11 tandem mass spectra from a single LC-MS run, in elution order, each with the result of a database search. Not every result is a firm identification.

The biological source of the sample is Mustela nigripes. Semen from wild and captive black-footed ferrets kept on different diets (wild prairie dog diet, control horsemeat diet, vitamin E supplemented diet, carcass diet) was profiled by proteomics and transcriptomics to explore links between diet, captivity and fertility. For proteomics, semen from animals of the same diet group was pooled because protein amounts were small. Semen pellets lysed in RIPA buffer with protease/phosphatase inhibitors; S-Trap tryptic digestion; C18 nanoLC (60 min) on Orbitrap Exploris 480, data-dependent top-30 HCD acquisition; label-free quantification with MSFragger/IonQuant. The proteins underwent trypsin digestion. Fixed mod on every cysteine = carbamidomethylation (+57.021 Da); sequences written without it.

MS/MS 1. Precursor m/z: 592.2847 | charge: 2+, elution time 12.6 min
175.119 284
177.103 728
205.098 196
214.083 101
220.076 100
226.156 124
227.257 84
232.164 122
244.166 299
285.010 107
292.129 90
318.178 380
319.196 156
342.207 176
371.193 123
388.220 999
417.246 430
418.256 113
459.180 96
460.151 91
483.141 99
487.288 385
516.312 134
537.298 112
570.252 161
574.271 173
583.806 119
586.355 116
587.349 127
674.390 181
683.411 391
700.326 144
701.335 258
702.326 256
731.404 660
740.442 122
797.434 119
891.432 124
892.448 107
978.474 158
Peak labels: {"a2": 177.103, "b2": 205.098, "b3": 292.129, "y4": 318.178, "y5": 417.246, "y6": 516.312, "y7": 587.349, "y8": 674.390, "y9": 731.404, "y10": 891.432, "y11": 978.474}
Plausible peptides:
  GFSCGSAVVGGGK at M+1 0.99

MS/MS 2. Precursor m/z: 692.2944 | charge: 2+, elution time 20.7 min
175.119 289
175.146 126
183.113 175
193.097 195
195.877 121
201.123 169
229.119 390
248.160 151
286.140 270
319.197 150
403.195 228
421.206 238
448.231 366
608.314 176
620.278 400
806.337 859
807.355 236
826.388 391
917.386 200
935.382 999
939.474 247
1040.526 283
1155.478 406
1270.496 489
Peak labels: {"y1": 175.119, "a2": 201.123, "b2": 229.119, "b3": 286.140, "y3": 448.231, "y5": 620.278, "y7": 806.337, "y8-H2O": 917.386, "y8": 935.382, "y10": 1155.478, "y11": 1270.496}
Plausible peptides:
  LN(deam)GYEDAGDSWR 0.99

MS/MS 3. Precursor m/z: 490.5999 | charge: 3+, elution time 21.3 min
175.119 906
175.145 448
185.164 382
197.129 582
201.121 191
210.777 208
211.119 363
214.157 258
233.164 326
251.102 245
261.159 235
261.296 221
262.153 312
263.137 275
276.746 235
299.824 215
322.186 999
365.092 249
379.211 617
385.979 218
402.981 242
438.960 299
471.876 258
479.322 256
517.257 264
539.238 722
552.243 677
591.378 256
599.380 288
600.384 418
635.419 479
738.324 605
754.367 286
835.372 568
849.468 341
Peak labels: {"y1": 175.119, "y2": 322.186, "y4": 552.243, "b6": 635.419, "y5": 738.324, "y6": 835.372}
Plausible peptides:
  KPKPALPWN(deam)DFR 0.75

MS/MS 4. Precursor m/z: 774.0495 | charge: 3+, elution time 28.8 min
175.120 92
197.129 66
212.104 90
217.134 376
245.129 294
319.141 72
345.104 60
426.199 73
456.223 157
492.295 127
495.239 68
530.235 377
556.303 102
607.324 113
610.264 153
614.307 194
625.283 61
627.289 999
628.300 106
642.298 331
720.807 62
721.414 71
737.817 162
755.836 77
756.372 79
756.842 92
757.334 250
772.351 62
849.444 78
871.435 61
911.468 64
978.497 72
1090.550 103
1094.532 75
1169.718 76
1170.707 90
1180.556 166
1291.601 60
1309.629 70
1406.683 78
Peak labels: {"y1": 175.120, "y4": 492.295, "y5": 607.324, "y7": 849.444, "b9": 911.468, "y8": 978.497, "y10": 1180.556}
Plausible peptides:
  GKELQPGSNVQSDEEIDAFVR at M+2 0.90

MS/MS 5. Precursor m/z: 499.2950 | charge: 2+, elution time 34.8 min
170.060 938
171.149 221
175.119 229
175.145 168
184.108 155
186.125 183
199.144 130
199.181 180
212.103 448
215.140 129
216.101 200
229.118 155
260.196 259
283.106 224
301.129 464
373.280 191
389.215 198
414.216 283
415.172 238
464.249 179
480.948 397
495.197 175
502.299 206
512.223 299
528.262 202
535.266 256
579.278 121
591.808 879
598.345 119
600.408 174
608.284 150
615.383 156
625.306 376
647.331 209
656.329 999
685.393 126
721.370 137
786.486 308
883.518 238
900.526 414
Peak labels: {"a2": 184.108, "b2": 212.103, "y2": 260.196, "y3": 373.280, "int WNI": 414.216, "int NWN": 415.172, "b4-NH3": 495.197, "b4": 512.223, "y5": 600.408, "b5-NH3": 608.284, "b5": 625.306, "b6-NH3": 721.370, "y6": 786.486, "y7": 900.526}
Plausible peptides:
  PNWNILIK 0.99

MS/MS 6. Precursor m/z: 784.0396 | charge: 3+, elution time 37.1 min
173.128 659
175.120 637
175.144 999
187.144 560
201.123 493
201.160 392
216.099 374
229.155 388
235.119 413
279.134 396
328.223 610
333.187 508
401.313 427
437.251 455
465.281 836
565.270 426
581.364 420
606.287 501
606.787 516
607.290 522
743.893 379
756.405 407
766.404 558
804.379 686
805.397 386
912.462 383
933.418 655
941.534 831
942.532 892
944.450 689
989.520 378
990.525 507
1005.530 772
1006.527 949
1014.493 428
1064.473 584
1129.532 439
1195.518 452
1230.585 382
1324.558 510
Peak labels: {"y1": 175.120, "y4-NH3^2": 216.099, "y3": 333.187, "b7-NH3": 766.404, "y7": 804.379, "b8": 912.462, "y8": 933.418, "y9": 1064.473, "y10": 1195.518, "y11": 1324.558}
Plausible peptides:
  QLVAKDQEIEMMENELDSAR at M+1 0.90

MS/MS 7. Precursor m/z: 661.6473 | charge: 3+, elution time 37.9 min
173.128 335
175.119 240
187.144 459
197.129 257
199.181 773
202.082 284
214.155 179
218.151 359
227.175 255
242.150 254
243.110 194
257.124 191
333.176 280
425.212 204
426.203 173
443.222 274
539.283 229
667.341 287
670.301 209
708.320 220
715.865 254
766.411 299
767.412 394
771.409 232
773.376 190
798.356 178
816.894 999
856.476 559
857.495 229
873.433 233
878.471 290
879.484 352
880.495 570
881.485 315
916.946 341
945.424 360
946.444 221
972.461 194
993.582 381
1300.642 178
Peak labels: {"y1": 175.119, "b4": 426.203, "y5": 670.301, "y6": 798.356, "y7": 945.424}
Plausible peptides:
  DGRPYFTTVFQNSMYR at M+1 0.85

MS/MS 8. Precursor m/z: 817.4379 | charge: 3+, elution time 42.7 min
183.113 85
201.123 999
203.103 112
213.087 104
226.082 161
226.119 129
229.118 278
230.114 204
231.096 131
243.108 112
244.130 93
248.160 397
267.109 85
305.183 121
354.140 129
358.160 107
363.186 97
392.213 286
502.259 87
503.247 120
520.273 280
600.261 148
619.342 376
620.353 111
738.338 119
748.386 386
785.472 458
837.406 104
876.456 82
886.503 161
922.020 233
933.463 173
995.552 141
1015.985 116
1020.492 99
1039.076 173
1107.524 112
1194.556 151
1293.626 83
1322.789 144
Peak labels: {"b3-H2O": 226.119, "b3": 244.130, "y2": 248.160, "y3": 363.186, "y14^2": 785.472, "y16^2": 886.503, "y17^2": 922.020, "y18^2": 995.552, "y19^2": 1039.076}
Plausible peptides:
  AATESFASDPILYRPVAIALDTK at M+1 0.90

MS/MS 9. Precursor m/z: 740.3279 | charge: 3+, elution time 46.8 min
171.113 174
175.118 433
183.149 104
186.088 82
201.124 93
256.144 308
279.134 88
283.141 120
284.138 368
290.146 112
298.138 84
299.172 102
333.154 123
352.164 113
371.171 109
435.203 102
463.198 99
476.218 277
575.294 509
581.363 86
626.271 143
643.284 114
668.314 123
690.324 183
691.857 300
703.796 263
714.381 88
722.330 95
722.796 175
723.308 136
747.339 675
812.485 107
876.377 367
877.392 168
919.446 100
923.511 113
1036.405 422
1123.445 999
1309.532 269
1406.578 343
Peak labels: {"b2": 171.113, "y1": 175.118, "int QG": 186.088, "int PW-CO": 256.144, "int PW": 284.138, "y2": 290.146, "b3": 299.172, "int QGF": 333.154, "int GFF": 352.164, "int PWS": 371.171, "y3": 476.218, "y4": 575.294, "y5": 690.324, "y11^2": 703.796, "y6": 747.339, "y7": 876.377, "y8": 1036.405, "y9": 1123.445, "y10": 1309.532, "y11": 1406.578}
Plausible peptides:
  GIQGFFYPWSCEGDVWDR 0.99

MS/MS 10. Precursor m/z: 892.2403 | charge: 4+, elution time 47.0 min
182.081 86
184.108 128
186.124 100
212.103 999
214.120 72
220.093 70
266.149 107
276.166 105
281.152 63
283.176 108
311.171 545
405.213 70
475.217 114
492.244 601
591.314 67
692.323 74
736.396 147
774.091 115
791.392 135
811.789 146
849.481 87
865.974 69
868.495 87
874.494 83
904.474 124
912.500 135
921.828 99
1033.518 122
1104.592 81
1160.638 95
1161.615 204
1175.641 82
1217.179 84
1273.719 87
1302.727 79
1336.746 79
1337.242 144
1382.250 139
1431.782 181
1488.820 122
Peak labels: {"y1": 182.081, "int PN-CO": 184.108, "int NV-CO": 186.124, "int PN": 212.103, "int NV": 214.120, "b2": 276.166, "y2": 281.152, "int VPN": 311.171, "b3": 405.213, "b4-NH3": 475.217, "b4": 492.244, "y5": 591.314, "b6": 692.323, "b19^3": 736.396, "b20^3": 774.091, "b7": 791.392, "b21^3": 811.789, "b22^3": 849.481, "b15^2": 865.974, "b23^3": 868.495, "b8": 904.474, "b24^3": 921.828, "b9": 1033.518, "b20^2": 1160.638, "b10": 1161.615, "b21^2": 1217.179, "b22^2": 1273.719, "b24^2": 1382.250, "b25^2": 1431.782}
Plausible peptides:
  FKESAEVIEKPPIYVLPEHILLGCVIVPNVY 0.99

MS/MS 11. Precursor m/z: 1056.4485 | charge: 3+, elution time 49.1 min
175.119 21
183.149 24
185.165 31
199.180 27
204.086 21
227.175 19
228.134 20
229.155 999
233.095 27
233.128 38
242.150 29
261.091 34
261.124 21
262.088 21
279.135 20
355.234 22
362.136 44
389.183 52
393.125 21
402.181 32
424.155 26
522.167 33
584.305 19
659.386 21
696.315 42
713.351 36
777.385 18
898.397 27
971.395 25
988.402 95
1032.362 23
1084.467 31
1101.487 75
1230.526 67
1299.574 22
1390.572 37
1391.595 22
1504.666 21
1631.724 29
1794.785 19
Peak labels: {"a2": 199.180, "b2": 227.175, "y2": 229.155, "int TM": 233.095, "int LQ": 242.150, "int EM": 261.091, "int CT": 262.088, "b3": 355.234, "int TME": 362.136, "int MCT": 393.125, "int CLQ": 402.181, "int MEY": 424.155, "int EMCT": 522.167, "b5": 584.305, "b6-NH3": 696.315, "b6": 713.351, "b8": 988.402, "b9-NH3": 1084.467, "b9": 1101.487, "b10": 1230.526, "b11": 1390.572, "b13": 1631.724, "b14": 1794.785}
Plausible peptides:
  ILQDNECDIECLQYSEMCTMEYIPL 0.90